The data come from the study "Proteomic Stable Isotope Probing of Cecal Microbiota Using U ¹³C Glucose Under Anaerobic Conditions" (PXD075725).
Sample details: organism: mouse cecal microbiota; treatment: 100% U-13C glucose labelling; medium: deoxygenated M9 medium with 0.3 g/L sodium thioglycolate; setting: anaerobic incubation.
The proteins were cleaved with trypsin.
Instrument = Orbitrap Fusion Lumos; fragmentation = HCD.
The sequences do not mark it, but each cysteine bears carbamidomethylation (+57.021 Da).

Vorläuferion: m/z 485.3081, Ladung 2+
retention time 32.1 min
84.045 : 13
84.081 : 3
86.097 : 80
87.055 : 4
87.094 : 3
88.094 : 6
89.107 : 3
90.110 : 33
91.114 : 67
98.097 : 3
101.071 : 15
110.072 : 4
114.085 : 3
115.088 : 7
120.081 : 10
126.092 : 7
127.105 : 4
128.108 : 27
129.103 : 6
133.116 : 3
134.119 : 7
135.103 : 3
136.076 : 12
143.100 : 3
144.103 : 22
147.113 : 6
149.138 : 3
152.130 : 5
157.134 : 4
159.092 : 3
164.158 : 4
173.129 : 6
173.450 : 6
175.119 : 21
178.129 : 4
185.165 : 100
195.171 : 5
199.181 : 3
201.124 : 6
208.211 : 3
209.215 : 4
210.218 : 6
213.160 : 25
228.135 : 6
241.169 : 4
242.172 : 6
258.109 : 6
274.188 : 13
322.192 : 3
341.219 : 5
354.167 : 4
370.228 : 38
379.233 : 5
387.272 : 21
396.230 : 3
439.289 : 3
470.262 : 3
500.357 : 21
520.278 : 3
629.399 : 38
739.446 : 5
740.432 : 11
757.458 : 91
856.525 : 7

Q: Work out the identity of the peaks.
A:
- 84.05: immonium E-H2O
- 86.10: immonium L/I
- 101.07: immonium Q
- 175.12: y_1
- 185.17: a_2
- 213.16: b_2
- 228.14: internal VQ
- 258.11: internal QE
- 274.19: y_2
- 341.22: b_3
- 370.23: y_6-H2O 2+
- 379.23: y_6 2+
- 387.27: y_3
- 470.26: b_4
- 500.36: y_4
- 629.40: y_5
- 739.45: y_6-H2O
- 740.43: y_6-NH3
- 757.46: y_6
- 856.53: y_7

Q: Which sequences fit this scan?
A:
1. LVQEILVR (secure)

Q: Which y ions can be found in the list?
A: y1, y2, y3, y4, y5, y6 and y7.

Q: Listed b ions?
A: b2, b3 and b4.